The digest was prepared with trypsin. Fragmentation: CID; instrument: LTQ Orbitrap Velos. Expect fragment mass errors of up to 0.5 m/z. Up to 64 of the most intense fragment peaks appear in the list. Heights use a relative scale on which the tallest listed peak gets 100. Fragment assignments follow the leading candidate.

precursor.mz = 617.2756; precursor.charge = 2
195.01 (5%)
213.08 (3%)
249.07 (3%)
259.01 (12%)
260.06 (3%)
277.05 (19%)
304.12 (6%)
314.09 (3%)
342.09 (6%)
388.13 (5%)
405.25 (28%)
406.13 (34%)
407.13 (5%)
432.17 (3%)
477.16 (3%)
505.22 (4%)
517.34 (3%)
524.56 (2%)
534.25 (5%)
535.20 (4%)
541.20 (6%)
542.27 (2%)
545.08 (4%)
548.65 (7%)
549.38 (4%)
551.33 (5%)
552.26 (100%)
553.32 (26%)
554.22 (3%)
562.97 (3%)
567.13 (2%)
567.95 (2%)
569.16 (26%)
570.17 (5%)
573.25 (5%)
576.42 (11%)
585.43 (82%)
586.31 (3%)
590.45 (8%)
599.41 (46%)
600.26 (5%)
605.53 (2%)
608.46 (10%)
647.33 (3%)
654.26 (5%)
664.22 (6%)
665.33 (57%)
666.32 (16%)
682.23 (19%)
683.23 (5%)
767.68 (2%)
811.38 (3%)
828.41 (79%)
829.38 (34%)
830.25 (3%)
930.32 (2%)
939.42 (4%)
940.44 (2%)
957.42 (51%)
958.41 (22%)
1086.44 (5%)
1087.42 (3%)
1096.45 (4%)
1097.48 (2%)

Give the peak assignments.
ion	m/z
y2	304.12
y3	405.25
y4	552.26
y5	665.33
y6	828.41
y7	957.42
y8	1086.44
b2	277.05
b3	406.13
b4	569.16
b5	682.23
b7	930.32
y4-H2O	534.25
y5-H2O	647.33
y7-H2O	939.42
b2-H2O	259.01
b5-H2O	664.22
a2	249.07
a4	541.20
a5	654.26
precursor-H2O++	608.46
b3 iso1	407.13
y4 iso1	553.32
b4 iso1	570.17
y5 iso1	666.32
b5 iso1	683.23
y7 iso1	958.41
y8 iso1	1087.42

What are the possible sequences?
M(ox)EEYIFTER
Estimated probability: 0.99

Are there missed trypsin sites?
None.

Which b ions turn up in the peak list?
b2, b3, b4, b5 and b7.